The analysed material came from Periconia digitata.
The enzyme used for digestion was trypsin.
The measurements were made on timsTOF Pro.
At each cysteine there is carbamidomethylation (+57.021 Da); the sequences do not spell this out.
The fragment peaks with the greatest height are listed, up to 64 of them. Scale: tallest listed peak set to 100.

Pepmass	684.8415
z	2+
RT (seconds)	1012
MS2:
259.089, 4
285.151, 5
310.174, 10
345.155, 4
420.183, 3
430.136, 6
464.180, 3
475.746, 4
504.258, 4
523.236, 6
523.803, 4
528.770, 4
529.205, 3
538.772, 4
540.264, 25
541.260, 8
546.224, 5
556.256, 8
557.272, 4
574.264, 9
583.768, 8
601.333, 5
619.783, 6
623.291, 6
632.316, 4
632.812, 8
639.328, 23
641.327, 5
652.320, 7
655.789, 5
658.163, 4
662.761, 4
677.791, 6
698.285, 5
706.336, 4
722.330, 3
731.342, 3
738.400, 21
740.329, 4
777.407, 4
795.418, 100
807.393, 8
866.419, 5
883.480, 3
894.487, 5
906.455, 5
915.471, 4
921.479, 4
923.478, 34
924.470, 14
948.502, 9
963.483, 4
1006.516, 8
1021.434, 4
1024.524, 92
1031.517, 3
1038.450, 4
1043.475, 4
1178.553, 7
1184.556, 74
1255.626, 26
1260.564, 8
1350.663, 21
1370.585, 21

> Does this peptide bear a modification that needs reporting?
None.

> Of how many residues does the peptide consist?
The peptide is 12 residues long.

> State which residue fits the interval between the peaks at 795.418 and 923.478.
Here the gap is 128.060, a match for glutamine (Q) with its residue mass of 128.059.

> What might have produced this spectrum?
- LACTQGVVTEYK (99%)

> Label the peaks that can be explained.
[(310.17, "y2"), (345.16, "b3"), (504.26, "y9-NH3++"), (523.24, "y4-NH3"), (540.26, "y4"), (556.26, "b5-H2O"), (574.26, "b5"), (583.77, "y10-H2O++"), (619.78, "y11-NH3++"), (639.33, "y5"), (738.40, "y6"), (777.41, "y7-H2O"), (795.42, "y7"), (906.46, "y8-NH3"), (923.48, "y8"), (1006.52, "y9-H2O"), (1024.52, "y9"), (1184.56, "y10")]

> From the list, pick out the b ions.
b3 and b5.